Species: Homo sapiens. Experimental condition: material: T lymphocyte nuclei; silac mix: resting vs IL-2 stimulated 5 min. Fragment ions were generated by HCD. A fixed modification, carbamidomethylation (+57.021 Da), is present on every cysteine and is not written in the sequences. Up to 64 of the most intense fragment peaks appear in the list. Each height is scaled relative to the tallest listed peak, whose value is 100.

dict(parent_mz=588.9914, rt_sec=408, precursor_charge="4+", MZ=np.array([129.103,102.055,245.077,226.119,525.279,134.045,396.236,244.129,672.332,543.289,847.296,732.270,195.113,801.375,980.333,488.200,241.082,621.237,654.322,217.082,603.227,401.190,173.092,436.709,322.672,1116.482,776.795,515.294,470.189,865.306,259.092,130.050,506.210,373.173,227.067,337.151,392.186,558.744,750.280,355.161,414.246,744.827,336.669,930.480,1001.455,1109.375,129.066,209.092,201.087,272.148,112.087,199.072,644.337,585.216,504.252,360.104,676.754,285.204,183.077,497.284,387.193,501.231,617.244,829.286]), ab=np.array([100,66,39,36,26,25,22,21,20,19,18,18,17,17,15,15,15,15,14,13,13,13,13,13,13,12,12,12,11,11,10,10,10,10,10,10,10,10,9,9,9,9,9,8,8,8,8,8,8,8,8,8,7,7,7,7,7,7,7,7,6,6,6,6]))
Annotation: 102.055 [Imm-E], 245.077 [y2-H2O], 525.279 [b4-H2O], 134.045 [y1], 396.236 [b3-H2O], 244.129 [internal DK], 672.332 [b5], 543.289 [b4], 847.296 [y7-H2O], 732.270 [y6-H2O], 801.375 [b6], 980.333 [y8], 488.200 [y4-H2O], 241.082 [internal EE-H2O], 621.237 [y5], 654.322 [b5-H2O], 603.227 [y5-H2O], 401.190 [b6^2+], 173.092 [internal EA-CO], 436.709 [b7^2+], 1116.482 [b9], 776.795 [y13^2+], 515.294 [a4], 865.306 [y7], 259.092 [internal EE], 506.210 [y4], 373.173 [internal EDK], 392.186 [b6-H2O^2+], 558.744 [b9^2+], 750.280 [y6], 355.161 [internal EDK-H2O], 414.246 [b3], 744.827 [b12^2+], 336.669 [b5^2+], 1001.455 [b8], 1109.375 [y9], 201.087 [internal EA], 272.148 [b4^2+], 112.087 [Imm-R-NH3], 644.337 [a5], 360.104 [y3-H2O], 676.754 [y11^2+], 285.204 [b2], 183.077 [internal EA-H2O], 501.231 [b8^2+]
Proposed sequence: RKEEEEAEDKEDDEDKDED (almost certain, 99%)
Modified residues: none | Chemical formula: C91H141N25O48 | Theoretical neutral mass: 2351.9361 Da | Explained intensity: 69%